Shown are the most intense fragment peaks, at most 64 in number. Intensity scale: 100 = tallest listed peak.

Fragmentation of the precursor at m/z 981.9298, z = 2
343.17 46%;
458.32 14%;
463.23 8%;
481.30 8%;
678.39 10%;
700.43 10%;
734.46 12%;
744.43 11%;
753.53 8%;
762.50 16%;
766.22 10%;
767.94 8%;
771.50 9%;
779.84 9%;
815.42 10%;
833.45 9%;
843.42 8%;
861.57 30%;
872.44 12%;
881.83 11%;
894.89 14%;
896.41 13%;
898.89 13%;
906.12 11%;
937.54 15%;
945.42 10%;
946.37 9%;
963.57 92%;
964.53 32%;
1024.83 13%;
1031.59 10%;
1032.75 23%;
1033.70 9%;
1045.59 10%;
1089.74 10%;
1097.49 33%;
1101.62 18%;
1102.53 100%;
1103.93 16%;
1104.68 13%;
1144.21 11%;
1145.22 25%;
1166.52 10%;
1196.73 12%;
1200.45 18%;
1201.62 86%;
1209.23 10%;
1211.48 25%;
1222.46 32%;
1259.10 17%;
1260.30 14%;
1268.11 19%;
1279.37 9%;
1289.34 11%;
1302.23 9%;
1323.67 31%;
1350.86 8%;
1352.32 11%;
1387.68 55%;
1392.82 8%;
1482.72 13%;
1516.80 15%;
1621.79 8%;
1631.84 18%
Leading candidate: AFIDEWVDDFDEYYK[+8.0142] (secure)
Precursor error: -0.0 ppm; Protein match: Putative formate dehydrogenase SAV2309 (SAV2309, Q931G2); Position in protein: 494-508; Organism: Staphylococcus aureus; Order taken from the database: A1-I3, F10-E12, Y13-K15
Ions assigned: 481.30 = y3+; 872.44 = y6+; 1102.53 = y8+; 1201.62 = y9+; 1387.68 = y10+; 1516.80 = y11+; 1631.84 = y12+; 762.50 = b6+; 861.57 = b7+; 1482.72 = b12+; 744.43 = b6-H2O+; 734.46 = a6+

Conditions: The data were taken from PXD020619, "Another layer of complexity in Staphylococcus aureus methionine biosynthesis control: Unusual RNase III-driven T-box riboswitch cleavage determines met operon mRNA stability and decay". Sample from Staphylococcus aureus subsp. aureus str. Newman. Experimental condition: strain: Newman; material: cells; medium: chemically defined medium without methionine; treatment: methionine addition after methionine deprivation; dose: 10 mM methionine. The enzyme used for digestion was trypsin. Fragment tolerance: 0.5 m/z.